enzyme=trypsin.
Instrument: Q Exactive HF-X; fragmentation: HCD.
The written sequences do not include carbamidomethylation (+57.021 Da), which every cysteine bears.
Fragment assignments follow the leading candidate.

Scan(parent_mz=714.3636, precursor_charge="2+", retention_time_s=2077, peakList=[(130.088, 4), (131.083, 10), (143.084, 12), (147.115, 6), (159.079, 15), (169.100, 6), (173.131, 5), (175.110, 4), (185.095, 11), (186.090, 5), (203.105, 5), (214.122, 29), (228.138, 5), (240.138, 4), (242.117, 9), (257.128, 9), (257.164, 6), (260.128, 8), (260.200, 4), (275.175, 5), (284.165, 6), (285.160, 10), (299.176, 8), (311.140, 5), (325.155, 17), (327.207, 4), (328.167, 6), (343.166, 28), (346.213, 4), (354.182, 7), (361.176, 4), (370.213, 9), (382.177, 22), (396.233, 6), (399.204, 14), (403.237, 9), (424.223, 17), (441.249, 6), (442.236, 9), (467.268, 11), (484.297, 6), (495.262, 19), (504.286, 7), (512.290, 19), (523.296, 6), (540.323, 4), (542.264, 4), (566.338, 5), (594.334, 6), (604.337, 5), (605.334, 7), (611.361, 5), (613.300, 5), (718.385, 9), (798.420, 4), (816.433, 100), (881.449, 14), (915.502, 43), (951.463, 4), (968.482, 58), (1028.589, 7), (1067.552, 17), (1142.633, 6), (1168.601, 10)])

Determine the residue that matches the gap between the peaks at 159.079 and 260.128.
Spacing 101.049 -> threonine (T), residue mass 101.048.

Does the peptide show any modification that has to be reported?
Negative.

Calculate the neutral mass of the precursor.
1426.713 Da, from (m/z − 1.00728) × 2.

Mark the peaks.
[(147.115, "y1 +K"), (260.200, "y2 +I"), (604.337, "y5 +TNE"), (718.385, "y6 +N"), (881.449, "y7 +Y"), (968.482, "y8 +S"), (1067.552, "y9 +V"), (1168.601, "y10 +T"), (159.079, "b2 +SA"), (260.128, "b3 +T"), (361.176, "b4 +T"), (130.088, "y1-NH3"), (951.463, "y8-NH3"), (242.117, "b3-H2O"), (343.166, "b4-H2O"), (442.236, "b5-H2O"), (131.083, "a2")]

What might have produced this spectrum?
SATTVSYNTNEIK
Confidence: secure, 99%
Alternative assignments: none

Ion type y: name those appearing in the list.
y1, y2, y5, y6, y7, y8, y9 and y10.

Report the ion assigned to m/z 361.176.
Ion: b4. m/z: 361.176. Corresponds to the first 4 residues (SATT), charge 1+.